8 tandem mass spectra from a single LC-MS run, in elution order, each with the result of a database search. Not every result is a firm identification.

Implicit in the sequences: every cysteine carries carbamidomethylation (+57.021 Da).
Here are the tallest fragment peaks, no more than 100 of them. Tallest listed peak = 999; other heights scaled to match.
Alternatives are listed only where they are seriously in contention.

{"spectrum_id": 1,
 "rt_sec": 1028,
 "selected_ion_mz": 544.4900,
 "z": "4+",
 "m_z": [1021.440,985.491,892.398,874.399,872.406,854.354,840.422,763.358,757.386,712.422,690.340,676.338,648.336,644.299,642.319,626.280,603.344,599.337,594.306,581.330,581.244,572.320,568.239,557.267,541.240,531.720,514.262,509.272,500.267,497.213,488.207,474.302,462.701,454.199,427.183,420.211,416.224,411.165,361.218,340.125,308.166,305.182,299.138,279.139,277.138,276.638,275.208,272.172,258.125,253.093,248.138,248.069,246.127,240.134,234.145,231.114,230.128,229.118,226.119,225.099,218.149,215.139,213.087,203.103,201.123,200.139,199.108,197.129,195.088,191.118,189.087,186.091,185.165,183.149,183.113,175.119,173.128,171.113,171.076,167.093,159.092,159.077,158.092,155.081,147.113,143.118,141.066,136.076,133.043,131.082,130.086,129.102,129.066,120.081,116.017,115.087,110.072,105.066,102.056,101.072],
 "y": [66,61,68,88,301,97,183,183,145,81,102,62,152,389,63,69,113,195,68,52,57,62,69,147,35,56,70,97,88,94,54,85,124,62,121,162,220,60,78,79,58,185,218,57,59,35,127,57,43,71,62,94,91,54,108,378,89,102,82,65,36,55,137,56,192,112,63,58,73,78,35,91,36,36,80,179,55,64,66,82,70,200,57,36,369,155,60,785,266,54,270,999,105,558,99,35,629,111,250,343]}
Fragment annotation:
* 147.113 = y1 +K
* 305.182 = y3 +GT
* 420.211 = y4 +D
* 557.267 = y5 +H
* 279.139 = y5²⁺
* 644.299 = y6 +S
* 757.386 = y7 +I
* 872.406 = y8 +D
* 985.491 = y9 +I
* 129.102 = y1-H2O
* 130.086 = y1-NH3
* 626.280 = y6-H2O
* 258.125 = b2-H2O
* 581.244 = b5-H2O
* 854.354 = b8-H2O
* 101.072 = a1
* 248.138 = a2
* 340.125 = SHD internal
* 411.165 = GHTD internal
* 110.072 = imm. H
* 120.081 = imm. F
* 133.043 = imm. C(cam)
Candidate sequences:
1) QFQ(deam)GHTDGASCIDISHDGTK: tentative
2) Q(deam)FQGHTDGASCIDISHDGTK: speculative
Too few site-determining ions to place the modification firmly.

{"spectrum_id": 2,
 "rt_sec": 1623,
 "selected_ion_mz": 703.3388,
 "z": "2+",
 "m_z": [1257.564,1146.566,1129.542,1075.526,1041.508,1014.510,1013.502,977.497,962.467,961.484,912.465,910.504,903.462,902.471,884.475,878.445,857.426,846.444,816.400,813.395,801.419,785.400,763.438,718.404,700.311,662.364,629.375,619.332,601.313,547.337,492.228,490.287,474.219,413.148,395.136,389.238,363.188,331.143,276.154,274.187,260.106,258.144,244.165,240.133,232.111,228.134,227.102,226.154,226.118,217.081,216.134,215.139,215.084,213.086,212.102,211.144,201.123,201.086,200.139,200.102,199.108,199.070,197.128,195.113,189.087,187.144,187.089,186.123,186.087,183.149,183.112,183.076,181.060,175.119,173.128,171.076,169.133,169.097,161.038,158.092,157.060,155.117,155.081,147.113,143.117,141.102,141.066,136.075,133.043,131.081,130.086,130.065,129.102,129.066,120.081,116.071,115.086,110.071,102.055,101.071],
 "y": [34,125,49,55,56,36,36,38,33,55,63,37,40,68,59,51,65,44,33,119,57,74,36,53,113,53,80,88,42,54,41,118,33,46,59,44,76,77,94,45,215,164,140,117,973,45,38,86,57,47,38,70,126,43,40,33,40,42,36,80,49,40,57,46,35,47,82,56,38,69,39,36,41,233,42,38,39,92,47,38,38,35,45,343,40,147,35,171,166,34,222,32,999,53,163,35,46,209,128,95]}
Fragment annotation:
* 147.113 = y1 +K
* 276.154 = y2 +E
* 389.238 = y3 +L
* 490.287 = y4 +T
* 619.332 = y5 +E
* 718.404 = y6 +V
* 846.444 = y7 +Q
* 961.484 = y8 +N(deam)
* 1075.526 = y9 +N
* 1146.566 = y10 +A
* 260.106 = b2 +CV
* 331.143 = b3 +A
* 129.102 = y1-H2O
* 130.086 = y1-NH3
* 258.144 = y2-H2O
* 601.313 = y5-H2O
* 1129.542 = y10-NH3
* 133.043 = a1
* 232.111 = a2
* 101.071 = imm. Q
* 102.055 = imm. E
Candidate sequences:
1) CVANN(deam)QVETLEK: good
2) CVANNQ(deam)VETLEK: speculative
Too few site-determining ions to place the modification firmly.

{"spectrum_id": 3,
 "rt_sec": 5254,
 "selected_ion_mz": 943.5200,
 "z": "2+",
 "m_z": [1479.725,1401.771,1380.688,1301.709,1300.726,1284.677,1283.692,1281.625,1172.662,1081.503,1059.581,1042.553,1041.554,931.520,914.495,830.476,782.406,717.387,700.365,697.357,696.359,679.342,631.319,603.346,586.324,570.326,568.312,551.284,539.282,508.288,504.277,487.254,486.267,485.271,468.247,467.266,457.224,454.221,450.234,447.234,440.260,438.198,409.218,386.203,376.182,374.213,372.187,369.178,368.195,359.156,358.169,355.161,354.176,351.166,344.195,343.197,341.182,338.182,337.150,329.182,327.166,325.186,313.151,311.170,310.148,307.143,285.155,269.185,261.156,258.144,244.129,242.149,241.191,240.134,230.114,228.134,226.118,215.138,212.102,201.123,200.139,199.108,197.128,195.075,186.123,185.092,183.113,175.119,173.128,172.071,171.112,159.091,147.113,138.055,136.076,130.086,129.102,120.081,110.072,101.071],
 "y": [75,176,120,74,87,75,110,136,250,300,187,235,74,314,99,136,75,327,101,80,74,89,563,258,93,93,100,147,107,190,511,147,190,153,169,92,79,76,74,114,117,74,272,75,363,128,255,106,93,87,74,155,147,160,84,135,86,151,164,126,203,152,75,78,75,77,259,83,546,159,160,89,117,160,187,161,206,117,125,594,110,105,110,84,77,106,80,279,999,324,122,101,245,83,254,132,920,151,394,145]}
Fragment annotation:
* 147.113 = y1 +K
* 261.156 = y2 +N
* 376.182 = y3 +D
* 504.277 = y4 +K
* 603.346 = y5 +V
* 717.387 = y6 +N
* 830.476 = y7 +L
* 931.520 = y8 +T
* 1059.581 = y9 +Q
* 1172.662 = y10 +L
* 1300.726 = y11 +Q
* 1401.771 = y12 +T
* 201.123 = b2 +SI
* 258.144 = b3 +G
* 372.187 = b4 +N
* 485.271 = b5 +L
* 586.324 = b6 +T
* 1283.692 = b12
* 129.102 = y1-H2O
* 130.086 = y1-NH3
* 244.129 = y2-NH3
* 358.169 = y3-H2O
* 359.156 = y3-NH3
* 486.267 = y4-H2O
* 487.254 = y4-NH3
* 700.365 = y6-NH3
* 914.495 = y8-NH3
* 1042.553 = y9-NH3
* 183.113 = b2-H2O
* 240.134 = b3-H2O
* 354.176 = b4-H2O
* 355.161 = b4-NH3
* 467.266 = b5-H2O
* 468.247 = b5-NH3
* 568.312 = b6-H2O
* 697.357 = b7-NH3
* 173.128 = a2
* 344.195 = a4
* 171.112 = IG internal
* 172.071 = GN internal
* 197.128 = LT-H2O internal
* 200.139 = NL-CO internal
* 212.102 = TQ-H2O internal
* 215.138 = LT internal
* 228.134 = NL internal
* 230.114 = TQ internal
* 242.149 = QL internal
* 285.155 = IGN internal
* 311.170 = NLT-H2O internal
* 325.186 = LTQ-H2O internal
* 329.182 = NLT internal
* 343.197 = LTQ internal
* 386.203 = GNLT internal
* 101.071 = imm. Q
Candidate sequences:
1) SIGNLTQLQTLNVKDNK: firm

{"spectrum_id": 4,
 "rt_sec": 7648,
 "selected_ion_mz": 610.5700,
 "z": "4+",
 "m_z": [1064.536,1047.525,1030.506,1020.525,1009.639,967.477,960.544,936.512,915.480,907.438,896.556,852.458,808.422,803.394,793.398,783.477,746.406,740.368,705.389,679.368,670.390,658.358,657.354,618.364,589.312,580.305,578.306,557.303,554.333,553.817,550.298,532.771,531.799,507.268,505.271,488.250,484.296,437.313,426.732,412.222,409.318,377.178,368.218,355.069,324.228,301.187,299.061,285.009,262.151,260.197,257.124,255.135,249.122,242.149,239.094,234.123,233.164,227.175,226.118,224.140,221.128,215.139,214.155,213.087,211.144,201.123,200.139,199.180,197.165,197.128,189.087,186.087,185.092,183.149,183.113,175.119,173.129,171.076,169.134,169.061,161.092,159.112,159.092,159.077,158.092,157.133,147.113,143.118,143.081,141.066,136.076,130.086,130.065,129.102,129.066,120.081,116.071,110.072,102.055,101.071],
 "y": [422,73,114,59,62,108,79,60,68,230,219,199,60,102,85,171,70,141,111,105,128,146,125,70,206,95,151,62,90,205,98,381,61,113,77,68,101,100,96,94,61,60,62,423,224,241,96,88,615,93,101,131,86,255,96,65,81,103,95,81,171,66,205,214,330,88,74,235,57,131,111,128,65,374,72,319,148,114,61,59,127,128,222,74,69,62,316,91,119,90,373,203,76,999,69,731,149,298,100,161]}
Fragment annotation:
* 175.119 = y1 +R
* 262.151 = y2 +S
* 377.178 = y3 +D
* 505.271 = y4 +K
* 705.389 = y6 +SL
* 852.458 = y7 +F
* 426.732 = y7²⁺
* 967.477 = y8 +D
* 1064.536 = y9 +P
* 532.771 = y9²⁺
* 589.312 = y10²⁺ +I
* 186.087 = b2 +AN
* 257.124 = b3 +A
* 507.268 = b5 +LH
* 578.306 = b6 +A
* 793.398 = b8 +TN
* 907.438 = b9 +N
* 1020.525 = b10 +L
* 488.250 = y4-NH3
* 580.305 = y10-H2O²⁺
* 169.061 = b2-NH3
* 679.368 = b13-H2O²⁺
* 158.092 = a2
* 324.228 = IIP internal
* 110.072 = imm. H
* 120.081 = imm. F
Candidate sequences:
1) ANALHATNNLQ(deam)IIPDFSLKDSR: good
2) ANALHATNNLQIIPDFSLKDSR picked at isotope +1: speculative
The 1 Da shift has two readings: isotope or deamidation.

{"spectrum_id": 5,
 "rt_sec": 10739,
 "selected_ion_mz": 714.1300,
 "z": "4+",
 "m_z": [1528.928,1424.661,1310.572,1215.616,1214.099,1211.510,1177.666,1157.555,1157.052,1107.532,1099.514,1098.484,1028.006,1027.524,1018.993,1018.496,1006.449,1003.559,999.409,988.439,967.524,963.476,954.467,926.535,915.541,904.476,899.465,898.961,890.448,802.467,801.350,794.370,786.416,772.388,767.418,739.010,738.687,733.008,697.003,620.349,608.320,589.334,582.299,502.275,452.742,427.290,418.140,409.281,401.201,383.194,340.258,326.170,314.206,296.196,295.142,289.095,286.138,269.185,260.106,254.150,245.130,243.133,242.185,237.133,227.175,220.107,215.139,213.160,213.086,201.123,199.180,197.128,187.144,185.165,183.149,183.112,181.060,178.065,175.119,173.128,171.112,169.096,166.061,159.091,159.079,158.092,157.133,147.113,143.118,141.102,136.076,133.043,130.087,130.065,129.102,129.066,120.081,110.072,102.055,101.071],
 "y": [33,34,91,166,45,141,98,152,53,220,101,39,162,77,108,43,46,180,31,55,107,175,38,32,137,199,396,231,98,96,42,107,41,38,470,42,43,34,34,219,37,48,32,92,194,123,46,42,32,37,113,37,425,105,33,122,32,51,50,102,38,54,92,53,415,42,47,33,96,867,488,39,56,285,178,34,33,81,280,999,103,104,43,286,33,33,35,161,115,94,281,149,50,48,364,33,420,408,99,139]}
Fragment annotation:
* 175.119 = y1 +R
* 620.349 = y5
* 767.418 = y6 +F
* 904.476 = y7 +H
* 452.742 = y7²⁺
* 502.275 = y8²⁺ +V
* 1215.616 = y10 +PD
* 608.320 = y10²⁺
* 898.961 = y15²⁺
* 963.476 = y16²⁺ +E
* 1107.532 = y18²⁺ +CQ
* 738.687 = y18³⁺
* 1157.052 = y19²⁺ +V
* 201.123 = b2 +SL
* 314.206 = b3 +L
* 427.290 = b4 +L
* 158.092 = y1-NH3
* 890.448 = y15-NH3²⁺
* 1018.993 = y17-NH3²⁺
* 183.112 = b2-H2O
* 296.196 = b3-H2O
* 409.281 = b4-H2O
* 173.128 = a2
* 143.118 = GL-CO internal
* 171.112 = GL internal
* 185.165 = LV-CO internal
* 199.180 = LL-CO internal
* 213.086 = PD internal
* 213.160 = LV internal
* 227.175 = LL internal
* 237.133 = VH internal
* 260.106 = VC internal
* 289.095 = CQ internal
* 295.142 = FF internal
* 340.258 = LLL internal
* 418.140 = CQE internal
* 582.299 = PERAQ internal
* 101.071 = imm. Q
* 102.055 = imm. E
* 110.072 = imm. H
* 120.081 = imm. F
* 133.043 = imm. C(cam)
* 899.465 = y15²⁺ isotope
* 1157.555 = y19²⁺ isotope
Candidate sequences:
1) SLLLLVCQEPERAQPDVHFFQGLR picked at isotope +1: good

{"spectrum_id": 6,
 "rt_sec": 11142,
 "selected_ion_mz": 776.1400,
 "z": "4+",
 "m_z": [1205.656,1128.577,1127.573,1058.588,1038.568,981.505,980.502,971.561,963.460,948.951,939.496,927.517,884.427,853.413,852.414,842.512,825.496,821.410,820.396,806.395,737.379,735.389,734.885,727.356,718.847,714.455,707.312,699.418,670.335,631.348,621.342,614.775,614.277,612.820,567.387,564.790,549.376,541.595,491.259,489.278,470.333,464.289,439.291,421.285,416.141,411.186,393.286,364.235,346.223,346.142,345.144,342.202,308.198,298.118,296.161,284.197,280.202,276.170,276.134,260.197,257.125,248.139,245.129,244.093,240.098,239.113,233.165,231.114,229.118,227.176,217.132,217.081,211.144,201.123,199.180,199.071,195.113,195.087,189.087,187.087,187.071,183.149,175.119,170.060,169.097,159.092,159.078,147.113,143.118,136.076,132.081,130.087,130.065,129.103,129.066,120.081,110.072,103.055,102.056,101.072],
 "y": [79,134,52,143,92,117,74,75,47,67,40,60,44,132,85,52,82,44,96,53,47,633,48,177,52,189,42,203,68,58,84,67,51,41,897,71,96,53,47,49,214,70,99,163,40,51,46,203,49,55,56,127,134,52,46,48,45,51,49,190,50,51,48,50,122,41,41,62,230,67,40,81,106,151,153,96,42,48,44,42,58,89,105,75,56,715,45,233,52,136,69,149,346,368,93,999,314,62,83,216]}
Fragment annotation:
* 147.113 = y1 +K
* 260.197 = y2 +L
* 470.333 = y4 +PL
* 567.387 = y5 +P
* 284.197 = y5²⁺
* 714.455 = y6 +F
* 842.512 = y7 +Q
* 971.561 = y8 +E
* 1058.588 = y9 +S
* 1205.656 = y10 +F
* 227.176 = b2 +IL
* 364.235 = b3 +H
* 939.496 = b8
* 1038.568 = b9 +V
* 612.820 = b11²⁺ +GE
* 670.335 = b12²⁺ +D
* 727.356 = b13²⁺ +N
* 820.396 = b14²⁺ +W
* 884.427 = b15²⁺ +Q
* 948.951 = b16²⁺ +Q(deam)
* 129.103 = y1-H2O
* 130.087 = y1-NH3
* 346.223 = b3-H2O
* 718.847 = b13-NH3²⁺
* 199.180 = a2
* 159.078 = GE-CO internal
* 183.149 = PL-CO internal
* 187.071 = GE internal
* 189.087 = SE-CO internal
* 195.087 = HG internal
* 195.113 = PP internal
* 199.071 = SE-H2O internal
* 211.144 = PL internal
* 217.081 = SE internal
* 217.132 = FP-CO internal
* 244.093 = DQ internal
* 245.129 = FP internal
* 248.139 = QF-CO internal
* 276.134 = QF internal
* 276.170 = FK internal
* 308.198 = PPL internal
* 416.141 = GEDN internal
* 101.072 = imm. Q
* 102.056 = imm. E
* 110.072 = imm. H
* 120.081 = imm. F
* 159.092 = imm. W
Candidate sequences:
1) ILHGFKDQVGEDNWQQ(deam)FSEQFPPLLK: good
2) ILHGFKDQVGEDNWQ(deam)QFSEQFPPLLK: speculative
Too few site-determining ions to place the modification firmly.

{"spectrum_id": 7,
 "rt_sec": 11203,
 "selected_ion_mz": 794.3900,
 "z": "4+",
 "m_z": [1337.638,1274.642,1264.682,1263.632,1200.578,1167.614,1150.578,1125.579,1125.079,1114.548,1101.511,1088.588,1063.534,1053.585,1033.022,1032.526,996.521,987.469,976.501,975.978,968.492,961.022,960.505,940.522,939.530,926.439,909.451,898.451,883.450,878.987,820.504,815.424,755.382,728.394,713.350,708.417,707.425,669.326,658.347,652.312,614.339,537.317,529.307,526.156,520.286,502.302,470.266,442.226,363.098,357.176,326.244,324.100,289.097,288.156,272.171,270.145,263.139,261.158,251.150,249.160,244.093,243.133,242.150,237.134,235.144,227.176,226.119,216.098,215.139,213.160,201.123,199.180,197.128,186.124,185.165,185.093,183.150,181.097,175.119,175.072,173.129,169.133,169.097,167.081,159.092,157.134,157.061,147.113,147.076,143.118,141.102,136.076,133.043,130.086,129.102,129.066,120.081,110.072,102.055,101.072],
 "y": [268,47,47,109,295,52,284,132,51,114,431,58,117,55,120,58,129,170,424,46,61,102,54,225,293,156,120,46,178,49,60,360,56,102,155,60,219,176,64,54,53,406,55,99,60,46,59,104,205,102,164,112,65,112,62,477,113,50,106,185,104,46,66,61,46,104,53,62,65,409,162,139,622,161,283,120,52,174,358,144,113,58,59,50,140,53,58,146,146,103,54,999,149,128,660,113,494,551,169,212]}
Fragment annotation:
* 175.119 = y1 +R
* 502.302 = y4 +EVV
* 728.394 = y6 +PE
* 815.424 = y7 +S
* 987.469 = y9 +GD
* 1101.511 = y10 +N
* 1200.578 = y11 +V
* 1337.638 = y12 +H
* 669.326 = y12²⁺
* 926.439 = y17²⁺
* 975.978 = y18²⁺ +V
* 1032.526 = y19²⁺ +L
* 1125.079 = y21²⁺ +GK
* 175.072 = b2 +SS
* 288.156 = b3 +L
* 157.061 = b2-H2O
* 270.145 = b3-H2O
* 1114.548 = b21-NH3²⁺
* 1263.632 = b24-H2O²⁺
* 147.076 = a2
* 289.097 = GCA internal
* 363.098 = CSD internal
* 526.156 = YCSD internal
* 102.055 = imm. E
* 110.072 = imm. H
* 133.043 = imm. C(cam)
* 136.076 = imm. Y
* 1033.022 = y19²⁺ isotope
* 1125.579 = y21²⁺ isotope
Candidate sequences:
1) SSLYCSDIGKLVGCAIIHVNGDSPEEVVR: good

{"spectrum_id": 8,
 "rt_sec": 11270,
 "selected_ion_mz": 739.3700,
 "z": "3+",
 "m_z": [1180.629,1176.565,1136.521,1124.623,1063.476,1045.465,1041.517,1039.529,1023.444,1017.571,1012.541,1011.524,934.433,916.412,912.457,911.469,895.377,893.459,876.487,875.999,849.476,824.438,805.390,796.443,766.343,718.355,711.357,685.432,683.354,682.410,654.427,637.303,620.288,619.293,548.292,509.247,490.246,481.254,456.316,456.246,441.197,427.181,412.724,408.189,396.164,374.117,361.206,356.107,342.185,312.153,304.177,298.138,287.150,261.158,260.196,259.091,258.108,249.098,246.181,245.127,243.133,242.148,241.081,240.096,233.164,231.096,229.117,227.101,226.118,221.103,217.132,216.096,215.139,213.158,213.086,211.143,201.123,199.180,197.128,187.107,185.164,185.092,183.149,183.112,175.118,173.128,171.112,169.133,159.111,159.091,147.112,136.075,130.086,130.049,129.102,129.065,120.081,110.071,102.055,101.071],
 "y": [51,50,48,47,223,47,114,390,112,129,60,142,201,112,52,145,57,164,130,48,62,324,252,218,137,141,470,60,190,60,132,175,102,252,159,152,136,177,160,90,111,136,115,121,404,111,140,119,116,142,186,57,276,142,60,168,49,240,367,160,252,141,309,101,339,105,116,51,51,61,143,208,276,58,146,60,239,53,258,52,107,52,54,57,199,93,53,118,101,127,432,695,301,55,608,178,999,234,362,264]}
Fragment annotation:
* 147.112 = y1 +K
* 246.181 = y2 +V
* 361.206 = y3 +D
* 490.246 = y4 +E
* 619.293 = y5 +E
* 718.355 = y6 +V
* 805.390 = y7 +S
* 934.433 = y8 +E
* 1063.476 = y9 +E
* 1176.565 = y10 +L
* 304.177 = b2 +FR
* 548.292 = b4 +PF
* 711.357 = b5 +Y
* 824.438 = b6 +L
* 412.724 = b6²⁺
* 911.469 = b7 +S
* 456.246 = b7²⁺
* 1039.529 = b8 +Q
* 129.102 = y1-H2O
* 130.086 = y1-NH3
* 916.412 = y8-H2O
* 1045.465 = y9-H2O
* 287.150 = b2-NH3
* 893.459 = b7-H2O
* 796.443 = a6
* 356.107 = EED-H2O internal
* 374.117 = EED internal
* 408.189 = PFY internal
* 101.071 = imm. Q
* 102.055 = imm. E
* 120.081 = imm. F
* 136.075 = imm. Y
Candidate sequences:
1) FRPFYLSQLEESVEEDVK picked at isotope +1: good

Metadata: This one is from Homo sapiens. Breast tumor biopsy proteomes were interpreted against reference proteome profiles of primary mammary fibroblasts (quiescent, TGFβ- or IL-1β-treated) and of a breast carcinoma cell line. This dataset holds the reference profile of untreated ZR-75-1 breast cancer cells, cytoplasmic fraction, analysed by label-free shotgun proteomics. Conditions of this sample: strain: ZR-75-1; material: cultured breast cancer cells; health: breast carcinoma cell line; method: label-free LC-MS/MS, Q Exactive. The protease here was trypsin. Fragmentation was done with HCD.